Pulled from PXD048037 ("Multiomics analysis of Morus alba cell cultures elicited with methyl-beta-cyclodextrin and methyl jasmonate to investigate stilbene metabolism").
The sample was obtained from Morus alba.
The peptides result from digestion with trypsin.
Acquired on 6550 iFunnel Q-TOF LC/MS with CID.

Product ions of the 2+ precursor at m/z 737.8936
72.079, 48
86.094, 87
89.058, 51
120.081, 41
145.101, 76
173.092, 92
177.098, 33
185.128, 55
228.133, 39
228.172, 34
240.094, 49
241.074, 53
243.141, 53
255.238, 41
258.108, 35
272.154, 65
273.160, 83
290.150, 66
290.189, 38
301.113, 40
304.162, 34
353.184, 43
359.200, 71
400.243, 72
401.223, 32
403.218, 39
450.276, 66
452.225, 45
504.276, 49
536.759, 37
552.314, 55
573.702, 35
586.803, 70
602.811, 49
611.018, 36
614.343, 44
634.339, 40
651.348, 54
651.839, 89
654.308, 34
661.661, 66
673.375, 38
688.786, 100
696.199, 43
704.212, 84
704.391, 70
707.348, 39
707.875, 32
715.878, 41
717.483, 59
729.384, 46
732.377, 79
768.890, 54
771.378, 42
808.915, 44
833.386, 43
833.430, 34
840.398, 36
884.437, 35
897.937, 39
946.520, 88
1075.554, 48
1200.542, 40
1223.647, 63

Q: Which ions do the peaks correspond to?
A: [(290.150, "y2 +DR"), (504.276, "y4 +TL"), (704.391, "y6 +SL"), (833.430, "y7 +E"), (946.520, "y8 +L"), (1075.554, "y9 +E"), (651.839, "y11^2 +VQ"), (173.092, "b2 +TA"), (771.378, "b7"), (840.398, "b8-H2O"), (729.384, "prec-NH3^2"), (72.079, "immonium V"), (86.094, "immonium L/I")]

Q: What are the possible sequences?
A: TAVQELESLTLDR - 99%